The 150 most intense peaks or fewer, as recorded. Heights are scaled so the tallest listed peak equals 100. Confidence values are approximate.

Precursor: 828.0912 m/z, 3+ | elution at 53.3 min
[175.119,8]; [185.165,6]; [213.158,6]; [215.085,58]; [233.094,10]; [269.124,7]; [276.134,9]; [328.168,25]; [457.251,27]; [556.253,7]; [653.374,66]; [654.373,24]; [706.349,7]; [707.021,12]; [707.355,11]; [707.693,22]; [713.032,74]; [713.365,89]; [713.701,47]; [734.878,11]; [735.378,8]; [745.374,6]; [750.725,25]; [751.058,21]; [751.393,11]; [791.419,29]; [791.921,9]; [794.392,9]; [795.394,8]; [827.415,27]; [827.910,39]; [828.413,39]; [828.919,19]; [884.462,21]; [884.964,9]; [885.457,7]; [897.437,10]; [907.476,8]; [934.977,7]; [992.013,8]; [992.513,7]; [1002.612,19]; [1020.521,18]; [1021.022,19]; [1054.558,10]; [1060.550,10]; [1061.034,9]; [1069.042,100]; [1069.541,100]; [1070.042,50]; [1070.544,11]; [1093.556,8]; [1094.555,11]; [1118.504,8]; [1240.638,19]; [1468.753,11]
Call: MTLPGNTWLEVWDSAKPVPANR (confidence 99%)
Mods: none | Elemental formula: C112H172N30O32S | Precursor mass error: +1.7 ppm | Protein match: Rab3 GTPase-activating protein catalytic subunit (NEZAVI_LOCUS6179, A0A9P0H5V8) | Neutral mass: 2481.252 Da | Residues the ladder does not order: M1-T2, E10-V11, D13-K16, P17-V18, P19-N21
What each peak is: y1 at 175.119, b2-H2O at 215.085, b2 at 233.094, internal PGN at 269.124, b3-H2O at 328.168, y4 at 457.251, internal PGNTW at 556.253, y6 at 653.374, y6 M+1 at 654.373, y19^3+ at 713.032, y19^3+ M+1 at 713.365, y19^3+ M+2 at 713.701, y13^2+ at 734.878, y13^2+ M+1 at 735.378, y20^3+ at 750.725, y20^3+ M+1 at 751.058, y20^3+ M+2 at 751.393, y14^2+ at 791.419, y14^2+ M+1 at 791.921, y15^2+ at 884.462, y15^2+ M+1 at 884.964, y16^2+ at 934.977, y17^2+ at 992.013, y17^2+ M+1 at 992.513, y18^2+ at 1020.521, y18^2+ M+1 at 1021.022, y10 at 1054.558, y19^2+ at 1069.042, y19^2+ M+1 at 1069.541, y19^2+ M+2 at 1070.042, y19^2+ M+3 at 1070.544, y11 at 1240.638, y13 at 1468.753

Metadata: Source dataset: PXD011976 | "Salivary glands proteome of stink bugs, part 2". Sample organism: Nezara viridula. Sample details: material: salivary glands; sex and stage: mature female; extract: soluble protein extract, trypsin digest. The enzyme used for digestion was trypsin. Instrument = Q Exactive Plus.